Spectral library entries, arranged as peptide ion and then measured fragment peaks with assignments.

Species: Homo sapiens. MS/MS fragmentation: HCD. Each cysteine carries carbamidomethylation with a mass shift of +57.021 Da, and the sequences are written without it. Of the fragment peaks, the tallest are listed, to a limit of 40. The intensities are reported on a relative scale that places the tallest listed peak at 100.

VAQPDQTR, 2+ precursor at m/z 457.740
129.05	2	?
129.10	5	?
132.10	24	?
143.12	14	a2
171.11	16	b2
174.99	7	?
175.12	3	y1
200.10	7	internal AQ
209.09	5	?
213.99	2	?
225.10	5	?
230.11	3	internal QT
231.02	3	?
231.10	2	?
236.99	5	?
251.00	7	?
256.00	6	?
274.01	3	?
276.17	5	y2
277.15	2	?
279.08	6	?
284.01	21	?
297.03	3	?
299.17	6	b3
308.66	7	y5^2
313.20	2	?
327.01	3	?
363.68	22	y6-H2O^2
404.23	11	y3
440.13	3	?
454.98	2	?
496.99	3	?
507.97	3	?
509.99	6	?
519.25	8	y4
616.31	100	y5
727.34	11	y6-NH3
744.37	13	y6
815.40	5	y7
816.40	6	?
ID confidence: firm, 99%